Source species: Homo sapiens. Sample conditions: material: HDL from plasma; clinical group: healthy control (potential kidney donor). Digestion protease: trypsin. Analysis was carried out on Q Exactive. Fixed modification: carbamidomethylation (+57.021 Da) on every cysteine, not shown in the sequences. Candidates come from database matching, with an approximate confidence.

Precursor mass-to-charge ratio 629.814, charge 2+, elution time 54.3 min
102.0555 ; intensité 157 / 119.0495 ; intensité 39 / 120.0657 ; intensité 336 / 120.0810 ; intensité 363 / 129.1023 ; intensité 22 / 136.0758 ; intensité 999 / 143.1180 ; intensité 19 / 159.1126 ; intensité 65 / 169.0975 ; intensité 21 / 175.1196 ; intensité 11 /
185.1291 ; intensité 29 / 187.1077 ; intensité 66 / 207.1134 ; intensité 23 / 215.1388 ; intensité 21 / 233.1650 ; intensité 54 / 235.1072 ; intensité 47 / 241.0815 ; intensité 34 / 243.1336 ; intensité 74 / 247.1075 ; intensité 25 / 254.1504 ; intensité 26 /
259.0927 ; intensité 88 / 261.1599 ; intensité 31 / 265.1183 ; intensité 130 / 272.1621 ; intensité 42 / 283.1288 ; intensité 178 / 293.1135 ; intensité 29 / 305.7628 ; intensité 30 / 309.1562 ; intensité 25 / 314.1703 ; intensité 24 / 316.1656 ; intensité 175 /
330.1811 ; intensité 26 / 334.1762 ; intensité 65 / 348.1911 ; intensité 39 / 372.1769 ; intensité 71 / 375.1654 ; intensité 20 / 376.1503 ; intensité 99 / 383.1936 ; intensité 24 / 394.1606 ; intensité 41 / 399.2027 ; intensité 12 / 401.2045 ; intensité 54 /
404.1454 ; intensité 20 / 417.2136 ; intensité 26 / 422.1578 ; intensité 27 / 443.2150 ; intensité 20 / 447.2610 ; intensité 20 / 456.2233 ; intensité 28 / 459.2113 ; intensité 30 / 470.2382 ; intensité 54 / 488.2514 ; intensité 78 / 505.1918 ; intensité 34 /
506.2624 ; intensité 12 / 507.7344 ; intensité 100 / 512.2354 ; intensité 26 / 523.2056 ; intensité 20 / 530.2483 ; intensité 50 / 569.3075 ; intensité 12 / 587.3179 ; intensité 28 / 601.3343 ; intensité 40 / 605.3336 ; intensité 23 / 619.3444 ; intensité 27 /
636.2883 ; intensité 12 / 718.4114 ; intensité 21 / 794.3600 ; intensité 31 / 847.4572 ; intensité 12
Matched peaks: 102.0555 y1-H2O, 120.0657 y1, 120.0810 Imm-F, 136.0758 Imm-Y, 159.1126 a2, 169.0975 b2-H2O, 185.1291 int. AL, 187.1077 b2, 207.1134 int. SF-CO, 215.1388 int. LE-CO, 233.1650 int. FL-CO, 235.1072 int. SF, 241.0815 int. EE-H2O, 243.1336 int. LE, 254.1504 int. LSA-H2O, 259.0927 int. EE, 261.1599 int. FL, 265.1183 y2-H2O, 272.1621 int. LSA, 283.1288 y2, 293.1135 int. EY, 314.1703 int. ALE, 316.1656 b3-H2O, 330.1811 int. SFL-H2O, 334.1762 b3, 348.1911 int. SFL, 372.1769 int. LEE, 394.1606 y3-H2O, 401.2045 int. SALE, 404.1454 int. EEY-H2O, 422.1578 int. EEY, 443.2150 int. ALEE, 447.2610 b4, 523.2056 y4-H2O, 587.3179 b6-H2O, 605.3336 b6, 636.2883 y5-H2O, 718.4114 b7, 794.3600 y7-H2O, 847.4572 b8
Rank 1: VSFLSALEEYT
Conf.: 0.99
Alternative assignments: nothing close
Mods: none | Molecular formula: C58H87N11O20 | Bond coverage: 8 of 10 | Organism: Homo sapiens | Stretches of unproven order: V1-S2, S5-A6